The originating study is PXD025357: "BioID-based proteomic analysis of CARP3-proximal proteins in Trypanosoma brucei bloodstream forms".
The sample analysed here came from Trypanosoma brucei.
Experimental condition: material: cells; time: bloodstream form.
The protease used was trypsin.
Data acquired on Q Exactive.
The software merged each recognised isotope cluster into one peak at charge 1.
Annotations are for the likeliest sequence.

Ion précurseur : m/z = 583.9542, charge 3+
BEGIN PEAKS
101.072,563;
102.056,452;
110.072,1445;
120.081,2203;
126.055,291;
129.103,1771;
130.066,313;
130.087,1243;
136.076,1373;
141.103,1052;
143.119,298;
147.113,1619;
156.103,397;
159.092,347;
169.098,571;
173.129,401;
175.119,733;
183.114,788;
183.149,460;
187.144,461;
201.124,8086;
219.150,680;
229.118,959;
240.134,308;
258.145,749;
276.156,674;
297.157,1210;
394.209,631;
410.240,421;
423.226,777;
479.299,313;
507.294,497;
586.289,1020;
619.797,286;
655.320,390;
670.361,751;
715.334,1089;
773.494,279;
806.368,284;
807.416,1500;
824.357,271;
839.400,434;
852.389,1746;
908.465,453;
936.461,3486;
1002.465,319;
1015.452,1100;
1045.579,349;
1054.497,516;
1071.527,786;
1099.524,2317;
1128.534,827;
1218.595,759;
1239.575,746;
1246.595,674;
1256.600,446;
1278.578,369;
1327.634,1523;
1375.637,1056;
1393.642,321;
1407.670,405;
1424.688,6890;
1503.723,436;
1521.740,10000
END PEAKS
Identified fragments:
147.113 y1 +K
276.156 y2 +E
586.289 y4 +YF
715.334 y5 +E
852.389 y6 +H
1015.452 y7 +Y
1128.534 y8 +L
1256.600 y9 +Q
1424.688 y11 +PA
1521.740 y12 +P
229.118 b2 +DL
423.226 b4 +PP
1327.634 b11
129.103 y1-H2O
130.087 y1-NH3
258.145 y2-H2O
1239.575 y9-NH3
619.797 y9-H2O++
1407.670 y11-NH3
1503.723 y12-H2O
655.320 b11-H2O++
201.124 a2
141.103 PA-CO internal
169.098 PA internal
297.157 PAQ internal
394.209 PPAQ internal
410.240 PAQL internal
507.294 PPAQL internal
670.361 PPAQLY internal
101.072 Imm-Q
102.056 Imm-E
110.072 Imm-H
120.081 Imm-F
136.076 Imm-Y
Likeliest peptide: DLPPAQLYHEYFEK (prob. 0.99)
Formula: C83H116N18O24; Error: -0.1 ppm; Intensity explained: 73%; Bonds covered: 12 of 13; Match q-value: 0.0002; Taxon: Trypanosoma brucei; Neutral mass: 1748.841 Da; Residues the ladder does not order: D1-L2